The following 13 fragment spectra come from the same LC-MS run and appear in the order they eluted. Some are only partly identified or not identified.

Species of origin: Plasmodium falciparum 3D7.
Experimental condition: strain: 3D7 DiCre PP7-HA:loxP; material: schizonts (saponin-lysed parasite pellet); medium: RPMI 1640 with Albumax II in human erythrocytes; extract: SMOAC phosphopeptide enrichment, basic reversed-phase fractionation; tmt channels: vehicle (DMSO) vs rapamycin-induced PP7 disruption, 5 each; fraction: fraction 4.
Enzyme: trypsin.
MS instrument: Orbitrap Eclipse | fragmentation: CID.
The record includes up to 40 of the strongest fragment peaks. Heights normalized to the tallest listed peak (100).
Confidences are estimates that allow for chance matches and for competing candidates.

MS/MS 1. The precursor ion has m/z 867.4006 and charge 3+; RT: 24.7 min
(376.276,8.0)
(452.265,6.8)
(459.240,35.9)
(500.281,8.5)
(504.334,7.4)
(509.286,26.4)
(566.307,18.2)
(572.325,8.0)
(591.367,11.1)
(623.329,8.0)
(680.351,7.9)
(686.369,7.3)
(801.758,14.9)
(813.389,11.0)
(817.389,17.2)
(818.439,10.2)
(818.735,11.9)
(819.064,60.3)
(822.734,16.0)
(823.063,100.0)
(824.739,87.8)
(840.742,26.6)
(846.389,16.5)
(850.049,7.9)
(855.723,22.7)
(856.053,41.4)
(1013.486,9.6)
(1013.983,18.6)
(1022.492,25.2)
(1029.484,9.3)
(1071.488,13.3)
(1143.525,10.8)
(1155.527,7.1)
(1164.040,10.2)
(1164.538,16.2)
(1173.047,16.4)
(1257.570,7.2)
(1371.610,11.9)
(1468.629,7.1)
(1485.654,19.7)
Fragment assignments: y1 at 376.276, y3 at 504.334, y4 at 591.367, y17++ at 1071.488, b2 at 459.240, b3 at 572.325, b4 at 686.369, b9 at 1257.570, b10 at 1371.610, b11 at 1485.654, y7-H3PO4++ at 452.265, y8-H3PO4++ at 509.286, y9-H3PO4++ at 566.307, y10-H3PO4++ at 623.329, y17-H3PO4++ at 1022.492, b11-NH3 at 1468.629
Rank 1: [TMT6plex]-NDLNNNNNDNNNS[Phospho]SRSGAK[TMT6plex] - 55%; else [TMT6plex]-NDLNNNNNDNNNSS[Phospho]RSGAK[TMT6plex] - 40%
The fragments leave the site open.

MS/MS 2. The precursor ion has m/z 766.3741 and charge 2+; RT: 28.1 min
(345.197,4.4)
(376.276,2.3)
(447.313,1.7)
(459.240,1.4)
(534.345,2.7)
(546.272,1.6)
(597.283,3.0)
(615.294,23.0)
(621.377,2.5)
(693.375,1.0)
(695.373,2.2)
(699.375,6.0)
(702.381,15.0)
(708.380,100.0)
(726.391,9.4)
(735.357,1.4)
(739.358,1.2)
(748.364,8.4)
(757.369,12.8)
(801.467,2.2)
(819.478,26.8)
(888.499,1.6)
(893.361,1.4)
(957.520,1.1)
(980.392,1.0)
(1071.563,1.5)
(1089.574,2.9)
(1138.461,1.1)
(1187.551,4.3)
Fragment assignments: y1 at 376.276, y2 at 447.313, y3 at 534.345, y4 at 621.377, y6 at 819.478, y10 at 1187.551, b1 at 345.197, b3 at 459.240, b4 at 546.272, y6-H2O at 801.467, y7-H3PO4 at 888.499, y10-H3PO4 at 1089.574, b5-H3PO4 at 615.294, b7-H2O at 893.361, b8-H2O at 980.392, b10-H2O at 1138.461, prec-H2O++ at 757.369
Rank 1: [TMT6plex]-DGGSS[Phospho]PTSSAK[TMT6plex] - 99%
Elemental formula: C54[13C]8H105N14[15N]2O26P
Explained intensity: 38%
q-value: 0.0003

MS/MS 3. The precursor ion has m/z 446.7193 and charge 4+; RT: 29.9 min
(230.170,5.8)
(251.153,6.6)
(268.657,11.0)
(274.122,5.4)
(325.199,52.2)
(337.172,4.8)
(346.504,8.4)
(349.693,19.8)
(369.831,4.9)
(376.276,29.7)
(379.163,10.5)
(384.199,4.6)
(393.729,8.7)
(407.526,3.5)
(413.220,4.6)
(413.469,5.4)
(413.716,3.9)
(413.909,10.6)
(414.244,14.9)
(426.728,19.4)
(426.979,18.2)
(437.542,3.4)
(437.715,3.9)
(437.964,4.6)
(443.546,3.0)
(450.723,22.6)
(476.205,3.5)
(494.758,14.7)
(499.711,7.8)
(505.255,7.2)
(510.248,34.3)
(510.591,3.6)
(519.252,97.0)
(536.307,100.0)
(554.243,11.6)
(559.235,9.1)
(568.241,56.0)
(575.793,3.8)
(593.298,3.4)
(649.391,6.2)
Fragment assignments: y1 at 376.276, y2 at 536.307, y2++ at 268.657, y3 at 649.391, y3++ at 325.199, y4++ at 393.729, y6++ at 494.758, b2++ at 251.153, b6++ at 499.711, b7++ at 568.241, b7+++ at 379.163, y8-H3PO4++ at 593.298, b4-H3PO4++ at 349.693, b6-H3PO4++ at 450.723, b7-H3PO4++ at 519.252, b7-H2O++ at 559.235, b8-H3PO4++ at 575.793, internal IC[Carbamidomethyl] at 274.122, intact tag at 230.170
Rank 1: [TMT6plex]-RDNT[Phospho]SDHIC[Carbamidomethyl]K[TMT6plex] - 95%; else [TMT6plex]-RDNTS[Phospho]DHIC[Carbamidomethyl]K[TMT6plex] - 5%
The fragments leave the site open.
Elemental formula: C64[13C]8H121N20[15N]2O26PS
Explained intensity: 73%
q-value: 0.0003

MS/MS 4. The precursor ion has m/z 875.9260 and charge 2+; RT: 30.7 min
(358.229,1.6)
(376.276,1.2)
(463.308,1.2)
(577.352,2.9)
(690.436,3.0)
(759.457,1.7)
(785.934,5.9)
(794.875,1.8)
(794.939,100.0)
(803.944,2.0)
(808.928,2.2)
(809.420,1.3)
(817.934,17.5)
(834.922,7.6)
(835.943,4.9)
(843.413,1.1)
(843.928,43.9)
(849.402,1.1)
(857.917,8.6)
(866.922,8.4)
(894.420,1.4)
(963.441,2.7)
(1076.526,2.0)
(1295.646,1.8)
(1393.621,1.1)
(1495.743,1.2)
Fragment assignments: y1 at 376.276, y2 at 463.308, y3 at 577.352, y4 at 690.436, y10 at 1393.621, b1 at 358.229, b6 at 894.420, y5-H3PO4 at 759.457, y10-H3PO4 at 1295.646, b7-H3PO4 at 963.441, b8-H3PO4 at 1076.526, prec-CH4SO++ at 843.928, prec-H2O++ at 866.922
Rank 1: [TMT6plex]-QSSM[Oxidation]TNS[Phospho]INSK[TMT6plex] - 85%
Elemental formula: C62[13C]8H122N17[15N]2O28PS
Explained intensity: 32%
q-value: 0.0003

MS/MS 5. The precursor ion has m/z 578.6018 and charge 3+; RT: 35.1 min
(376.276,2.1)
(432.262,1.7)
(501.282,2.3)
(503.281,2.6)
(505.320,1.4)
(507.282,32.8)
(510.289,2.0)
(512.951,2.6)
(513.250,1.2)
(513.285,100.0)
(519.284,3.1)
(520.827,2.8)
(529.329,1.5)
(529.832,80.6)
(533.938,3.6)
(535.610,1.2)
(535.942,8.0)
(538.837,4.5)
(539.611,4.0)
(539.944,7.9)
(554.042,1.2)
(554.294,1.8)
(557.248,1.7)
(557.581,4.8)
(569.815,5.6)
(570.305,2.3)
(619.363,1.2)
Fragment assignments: y1 at 376.276, y2 at 505.320, y5++ at 432.262, y7-H3PO4++ at 510.289, b3-H3PO4 at 519.284
Rank 1: [TMT6plex]-YGS[Phospho]SS[Phospho]TTREK[TMT6plex] - 45%; else [TMT6plex]-YGS[Phospho]S[Phospho]STTREK[TMT6plex] - 35%
The fragments leave the site open.

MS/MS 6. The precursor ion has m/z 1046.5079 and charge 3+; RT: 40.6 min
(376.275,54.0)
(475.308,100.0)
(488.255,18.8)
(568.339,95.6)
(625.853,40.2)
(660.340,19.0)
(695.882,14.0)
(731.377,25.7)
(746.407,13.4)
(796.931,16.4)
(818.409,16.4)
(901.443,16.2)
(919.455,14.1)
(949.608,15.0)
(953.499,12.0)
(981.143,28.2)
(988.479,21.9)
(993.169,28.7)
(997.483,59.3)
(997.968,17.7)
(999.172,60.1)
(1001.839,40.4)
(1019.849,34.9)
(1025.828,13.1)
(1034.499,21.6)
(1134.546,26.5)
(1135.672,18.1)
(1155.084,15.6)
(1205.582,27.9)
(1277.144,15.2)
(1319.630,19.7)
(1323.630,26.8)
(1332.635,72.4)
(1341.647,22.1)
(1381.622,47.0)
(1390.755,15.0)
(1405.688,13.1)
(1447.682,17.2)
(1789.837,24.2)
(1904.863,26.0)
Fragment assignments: y1 at 376.275, y4 at 949.608, y4++ at 475.308, y6 at 1135.672, y6++ at 568.339, y7++ at 625.853, b2 at 488.255, b4 at 660.340, b5 at 731.377, b6 at 818.409, b7 at 919.455, b10 at 1134.546, b11 at 1205.582, b12 at 1319.630, b13 at 1447.682, b23++ at 1381.622, y9-H3PO4 at 1390.755, y9-H3PO4++ at 695.882, y10-H3PO4++ at 746.407, y11-H3PO4++ at 796.931, y14-H3PO4++ at 953.499, y19-H3PO4++ at 1155.084, b7-H2O at 901.443, b8-H2O at 988.479, b17-H3PO4 at 1789.837, b18-H3PO4 at 1904.863, b23-H3PO4++ at 1332.635
Rank 1: [TMT6plex]-EEATASTSGAANQTTGT[Phospho]DADK[TMT6plex]TDK[TMT6plex] - 95%
Elemental formula: C116[13C]12H213N31[15N]3O54P
Explained intensity: 68%
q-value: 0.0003

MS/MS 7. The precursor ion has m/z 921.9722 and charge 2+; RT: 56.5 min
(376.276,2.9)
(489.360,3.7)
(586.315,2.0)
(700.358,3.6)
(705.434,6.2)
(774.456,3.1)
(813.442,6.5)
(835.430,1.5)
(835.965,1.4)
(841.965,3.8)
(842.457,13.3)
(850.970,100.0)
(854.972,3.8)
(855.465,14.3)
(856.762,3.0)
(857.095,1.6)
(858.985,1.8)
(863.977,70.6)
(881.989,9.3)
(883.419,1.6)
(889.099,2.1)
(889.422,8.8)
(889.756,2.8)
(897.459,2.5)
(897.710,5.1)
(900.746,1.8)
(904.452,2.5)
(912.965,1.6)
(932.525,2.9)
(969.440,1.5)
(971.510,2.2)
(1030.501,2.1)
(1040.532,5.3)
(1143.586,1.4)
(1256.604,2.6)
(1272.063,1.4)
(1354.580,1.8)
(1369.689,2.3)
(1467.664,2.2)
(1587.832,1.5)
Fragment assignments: y1 at 376.276, y2 at 489.360, y4 at 705.434, y7 at 1030.501, y8 at 1143.586, b3 at 586.315, b4 at 700.358, b5 at 813.442, b7 at 971.510, b10 at 1354.580, b11 at 1467.664, y5-H3PO4 at 774.456, y7-H3PO4 at 932.525, b8-H3PO4 at 1040.532, b10-H3PO4 at 1256.604, b11-H3PO4 at 1369.689, prec-H2O++ at 912.965
Rank 1: [TMT6plex]-NNQNLGTS[Phospho]SELK[TMT6plex] - 98%
Elemental formula: C68[13C]8H130N19[15N]2O29P
Explained intensity: 17%
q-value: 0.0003

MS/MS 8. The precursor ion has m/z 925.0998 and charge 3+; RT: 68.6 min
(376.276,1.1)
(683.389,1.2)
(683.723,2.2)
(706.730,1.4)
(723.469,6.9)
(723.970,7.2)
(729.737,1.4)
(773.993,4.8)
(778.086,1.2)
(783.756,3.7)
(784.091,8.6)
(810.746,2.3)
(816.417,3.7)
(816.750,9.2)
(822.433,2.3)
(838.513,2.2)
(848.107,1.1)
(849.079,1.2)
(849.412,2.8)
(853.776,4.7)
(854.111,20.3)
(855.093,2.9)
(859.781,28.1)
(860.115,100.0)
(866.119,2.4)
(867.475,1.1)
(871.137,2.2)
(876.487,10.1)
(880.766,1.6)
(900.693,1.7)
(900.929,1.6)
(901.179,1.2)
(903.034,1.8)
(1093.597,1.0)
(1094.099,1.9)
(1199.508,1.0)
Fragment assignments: y1 at 376.276, y6++ at 723.469, y7++ at 773.993, y8++ at 838.513, y9++ at 903.034, y14+++ at 849.079, b15++ at 1199.508, y6++ 13C at 723.970, y14+++ 13C at 849.412
Rank 1: [Acetyl]-ADYS[Phospho]S[Phospho]NEEETPK[TMT6plex]EEK[TMT6plex]K[TMT6plex] - 75%; else [Acetyl]-ADY[Phospho]S[Phospho]SNEEETPK[TMT6plex]EEK[TMT6plex]K[TMT6plex] - 10%; else [Acetyl]-ADY[Phospho]SS[Phospho]NEEETPK[TMT6plex]EEK[TMT6plex]K[TMT6plex] - 5%
The fragments leave the site open.

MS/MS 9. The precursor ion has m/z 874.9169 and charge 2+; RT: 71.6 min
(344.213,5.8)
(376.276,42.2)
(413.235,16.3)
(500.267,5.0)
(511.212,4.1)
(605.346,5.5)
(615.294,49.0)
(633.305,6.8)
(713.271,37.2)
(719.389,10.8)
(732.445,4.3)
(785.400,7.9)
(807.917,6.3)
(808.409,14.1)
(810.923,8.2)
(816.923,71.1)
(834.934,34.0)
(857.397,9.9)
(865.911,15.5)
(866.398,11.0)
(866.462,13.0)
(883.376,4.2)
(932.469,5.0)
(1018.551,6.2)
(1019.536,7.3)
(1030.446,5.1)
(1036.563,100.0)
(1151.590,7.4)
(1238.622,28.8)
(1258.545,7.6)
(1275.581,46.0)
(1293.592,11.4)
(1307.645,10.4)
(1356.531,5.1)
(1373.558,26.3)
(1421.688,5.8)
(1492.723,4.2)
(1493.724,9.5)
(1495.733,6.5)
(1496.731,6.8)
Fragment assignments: y1 at 376.276, y3 at 605.346, y4 at 719.389, y5 at 866.462, y7 at 1036.563, y8 at 1151.590, y9 at 1238.622, b1 at 344.213, b2 at 511.212, b4 at 713.271, b6 at 883.376, b7 at 1030.446, b10 at 1373.558, y7-H2O at 1018.551, y7-NH3 at 1019.536, y10-H3PO4 at 1307.645, b2-H3PO4 at 413.235, b3-H3PO4 at 500.267, b4-H3PO4 at 615.294, b6-H3PO4 at 785.400, b7-H3PO4 at 932.469, b10-H3PO4 at 1275.581, b10-NH3 at 1356.531, prec-H2O++ at 865.911, prec-NH3++ at 866.398
Rank 1: [TMT6plex]-NS[Phospho]SDGIFNNDK[TMT6plex] - 99%
Elemental formula: C65[13C]8H116N17[15N]2O28P
Explained intensity: 70%
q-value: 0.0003

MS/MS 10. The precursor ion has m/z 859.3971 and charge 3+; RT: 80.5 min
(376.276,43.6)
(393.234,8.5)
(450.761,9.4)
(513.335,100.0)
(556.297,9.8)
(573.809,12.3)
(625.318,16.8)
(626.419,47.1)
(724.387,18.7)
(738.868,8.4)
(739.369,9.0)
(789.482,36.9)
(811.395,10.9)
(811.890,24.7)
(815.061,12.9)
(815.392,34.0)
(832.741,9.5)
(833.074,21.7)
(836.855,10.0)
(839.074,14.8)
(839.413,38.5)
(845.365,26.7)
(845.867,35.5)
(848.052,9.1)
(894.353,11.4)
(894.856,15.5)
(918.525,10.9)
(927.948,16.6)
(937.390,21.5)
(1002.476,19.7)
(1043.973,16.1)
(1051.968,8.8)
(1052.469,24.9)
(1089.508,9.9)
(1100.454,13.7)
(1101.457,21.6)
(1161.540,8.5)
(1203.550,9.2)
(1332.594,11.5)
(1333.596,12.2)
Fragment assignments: y1 at 376.276, y2 at 513.335, y3 at 626.419, y4 at 789.482, y5 at 918.525, y7++ at 573.809, y10++ at 738.868, b1 at 393.234, b2 at 556.297, b5 at 937.390, b6 at 1100.454, y5-H2O++ at 450.761, y11-H2O++ at 811.395, y11-NH3++ at 811.890, b3-H3PO4 at 625.318, b4-H3PO4 at 724.387, b5-H3PO4 at 839.413, b6-H3PO4 at 1002.476, b7-H3PO4 at 1089.508, b8-H3PO4 at 1203.550, b9-H3PO4 at 1332.594, b15-H3PO4++ at 1051.968, y10++ 13C at 739.369, b9-H3PO4 13C at 1333.596
Rank 1: [TMT6plex]-YYS[Phospho]VDYSNENNEYIHK[TMT6plex] - 99%
Elemental formula: C107[13C]8H165N24[15N]2O39P
Explained intensity: 64%
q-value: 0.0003

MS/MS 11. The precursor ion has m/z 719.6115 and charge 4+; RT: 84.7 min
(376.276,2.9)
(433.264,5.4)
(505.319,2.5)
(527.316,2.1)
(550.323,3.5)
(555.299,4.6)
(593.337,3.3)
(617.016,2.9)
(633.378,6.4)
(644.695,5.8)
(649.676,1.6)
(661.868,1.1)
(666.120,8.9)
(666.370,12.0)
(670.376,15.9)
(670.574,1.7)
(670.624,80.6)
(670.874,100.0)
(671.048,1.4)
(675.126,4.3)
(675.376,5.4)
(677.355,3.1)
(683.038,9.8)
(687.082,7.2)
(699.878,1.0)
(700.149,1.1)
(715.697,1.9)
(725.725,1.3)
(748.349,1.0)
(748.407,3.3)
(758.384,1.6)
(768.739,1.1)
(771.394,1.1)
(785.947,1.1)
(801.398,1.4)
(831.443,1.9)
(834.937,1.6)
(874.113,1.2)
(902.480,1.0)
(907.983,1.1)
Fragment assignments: y1 at 376.276, y2 at 505.319, y3 at 633.378, y4 at 748.407, b3++ at 433.264, b5++ at 555.299, b7+++ at 527.316, b10+++ at 649.676, b12+++ at 748.349, y5-H3PO4 at 831.443, y6-H3PO4 at 902.480, y10-H3PO4++ at 834.937
Rank 1: [TMT6plex]-K[TMT6plex]YDEDK[TMT6plex]LS[Phospho]EAT[Phospho]DQEK[TMT6plex] - 90%
Elemental formula: C107[13C]16H201N23[15N]4O46P2
Explained intensity: 11%
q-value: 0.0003

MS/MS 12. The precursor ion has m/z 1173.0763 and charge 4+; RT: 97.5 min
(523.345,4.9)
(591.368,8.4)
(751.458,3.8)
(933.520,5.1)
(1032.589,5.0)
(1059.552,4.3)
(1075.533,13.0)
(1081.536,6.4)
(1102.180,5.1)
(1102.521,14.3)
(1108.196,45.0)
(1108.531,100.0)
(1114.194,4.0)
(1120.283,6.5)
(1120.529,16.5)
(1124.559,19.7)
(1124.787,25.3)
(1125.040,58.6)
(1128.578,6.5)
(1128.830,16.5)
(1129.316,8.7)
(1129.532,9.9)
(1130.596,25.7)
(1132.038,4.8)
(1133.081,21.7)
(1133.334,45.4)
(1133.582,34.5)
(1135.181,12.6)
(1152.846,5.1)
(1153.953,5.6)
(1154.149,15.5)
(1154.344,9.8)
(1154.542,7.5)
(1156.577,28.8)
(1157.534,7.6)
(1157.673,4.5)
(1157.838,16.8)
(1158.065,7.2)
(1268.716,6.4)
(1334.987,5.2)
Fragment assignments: y3 at 591.368, y6 at 933.520, y7 at 1032.589, y9 at 1268.716, b5-H2O at 1059.552
Rank 1: [TMT6plex]-NNM[Oxidation]K[TMT6plex]DDINEEQNNIDEIYK[TMT6plex]S[Phospho]DDHVVNLDNTK[TMT6plex] - 50%; else [TMT6plex]-NNM[Oxidation]K[TMT6plex]DDINEEQNNIDEIY[Phospho]K[TMT6plex]SDDHVVNLDNTK[TMT6plex] - 5%
The fragments leave the site open.

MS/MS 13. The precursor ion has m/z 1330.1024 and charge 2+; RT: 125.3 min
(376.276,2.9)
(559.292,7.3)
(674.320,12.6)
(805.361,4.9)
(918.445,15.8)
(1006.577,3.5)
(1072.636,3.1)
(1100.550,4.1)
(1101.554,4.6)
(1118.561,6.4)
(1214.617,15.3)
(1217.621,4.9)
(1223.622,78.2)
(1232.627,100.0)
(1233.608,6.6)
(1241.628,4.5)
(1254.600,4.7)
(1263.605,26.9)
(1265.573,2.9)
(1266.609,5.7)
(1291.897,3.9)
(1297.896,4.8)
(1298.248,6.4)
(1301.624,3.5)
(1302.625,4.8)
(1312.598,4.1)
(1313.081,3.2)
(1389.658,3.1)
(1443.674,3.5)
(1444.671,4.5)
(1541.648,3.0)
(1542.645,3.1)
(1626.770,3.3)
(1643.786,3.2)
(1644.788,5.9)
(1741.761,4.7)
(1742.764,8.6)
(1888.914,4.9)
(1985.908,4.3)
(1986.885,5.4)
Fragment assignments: y1 at 376.276, y7 at 1006.577, y11 at 1541.648, y13 at 1741.761, b3 at 559.292, b4 at 674.320, b5 at 805.361, b6 at 918.445, b8 at 1118.561, y11-H3PO4 at 1443.674, y13-H3PO4 at 1643.786, b8-H2O at 1100.550, b10-H3PO4 at 1301.624, b8-H2O 13C at 1101.554, b10-H3PO4 13C at 1302.625, y11-H3PO4 13C at 1444.671, y11 13C at 1542.645, y13-H3PO4 13C at 1644.788, y13 13C at 1742.764
Rank 1: [TMT6plex]-DVDDMISINS[Phospho]SS[Phospho]NTTNSIK[TMT6plex] - 30%; else [TMT6plex]-DVDDMISINS[Phospho]S[Phospho]SNTTNSIK[TMT6plex] - 30%; else [TMT6plex]-DVDDMISINSS[Phospho]S[Phospho]NTTNSIK[TMT6plex] - 15%; else [TMT6plex]-DVDDMISINS[Phospho]SSNTTNS[Phospho]IK[TMT6plex] - 5%
The fragments leave the site open.